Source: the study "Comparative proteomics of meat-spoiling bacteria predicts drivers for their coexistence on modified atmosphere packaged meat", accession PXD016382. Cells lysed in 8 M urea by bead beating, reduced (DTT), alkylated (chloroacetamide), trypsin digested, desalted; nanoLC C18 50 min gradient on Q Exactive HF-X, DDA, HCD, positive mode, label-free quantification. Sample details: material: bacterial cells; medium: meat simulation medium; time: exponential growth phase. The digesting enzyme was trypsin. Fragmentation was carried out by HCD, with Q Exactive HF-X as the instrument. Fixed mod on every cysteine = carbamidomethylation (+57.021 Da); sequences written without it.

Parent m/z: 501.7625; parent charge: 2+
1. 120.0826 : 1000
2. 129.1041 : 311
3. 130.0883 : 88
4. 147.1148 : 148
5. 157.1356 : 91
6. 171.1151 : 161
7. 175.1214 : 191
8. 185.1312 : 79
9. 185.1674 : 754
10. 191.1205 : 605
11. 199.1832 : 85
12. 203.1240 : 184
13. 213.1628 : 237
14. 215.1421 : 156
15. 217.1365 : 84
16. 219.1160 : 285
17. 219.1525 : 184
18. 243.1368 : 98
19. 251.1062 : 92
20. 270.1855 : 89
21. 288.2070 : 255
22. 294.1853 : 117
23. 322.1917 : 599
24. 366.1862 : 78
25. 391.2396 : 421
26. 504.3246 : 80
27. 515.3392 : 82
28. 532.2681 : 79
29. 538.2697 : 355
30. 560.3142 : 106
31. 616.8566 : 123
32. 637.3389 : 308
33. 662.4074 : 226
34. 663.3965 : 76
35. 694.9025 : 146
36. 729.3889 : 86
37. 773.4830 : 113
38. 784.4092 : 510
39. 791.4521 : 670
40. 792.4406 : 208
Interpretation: AFFVTDFR - 98%
PTMs: none
Monoisotopic mass: 1001.4971 Da
Mass error: +13.3 ppm
Share of listed intensity explained: 41%
Bonds covered: 5 of 7
Source protein: Xaa-Pro peptidase family protein (RAK27_06660, A0AAW9JXH0)
Position in protein: 47-54
Residues whose order the peaks leave open: A1-F2, T5-D6
Identified fragments:
1. 120.0826 : 1000 <F immonium>
2. 129.1041 : 311 <?>
3. 130.0883 : 88 <?>
4. 147.1148 : 148 <?>
5. 157.1356 : 91 <?>
6. 171.1151 : 161 <?>
7. 175.1214 : 191 <y1>
8. 185.1312 : 79 <?>
9. 185.1674 : 754 <?>
10. 191.1205 : 605 <a2>
11. 199.1832 : 85 <?>
12. 203.1240 : 184 <?>
13. 213.1628 : 237 <?>
14. 215.1421 : 156 <?>
15. 217.1365 : 84 <?>
16. 219.1160 : 285 <b2>
17. 219.1525 : 184 <?>
18. 243.1368 : 98 <?>
19. 251.1062 : 92 <?>
20. 270.1855 : 89 <?>
21. 288.2070 : 255 <?>
22. 294.1853 : 117 <?>
23. 322.1917 : 599 <y2>
24. 366.1862 : 78 <b3>
25. 391.2396 : 421 <?>
26. 504.3246 : 80 <?>
27. 515.3392 : 82 <?>
28. 532.2681 : 79 <?>
29. 538.2697 : 355 <y4>
30. 560.3142 : 106 <?>
31. 616.8566 : 123 <?>
32. 637.3389 : 308 <y5>
33. 662.4074 : 226 <?>
34. 663.3965 : 76 <?>
35. 694.9025 : 146 <?>
36. 729.3889 : 86 <?>
37. 773.4830 : 113 <?>
38. 784.4092 : 510 <y6>
39. 791.4521 : 670 <?>
40. 792.4406 : 208 <?>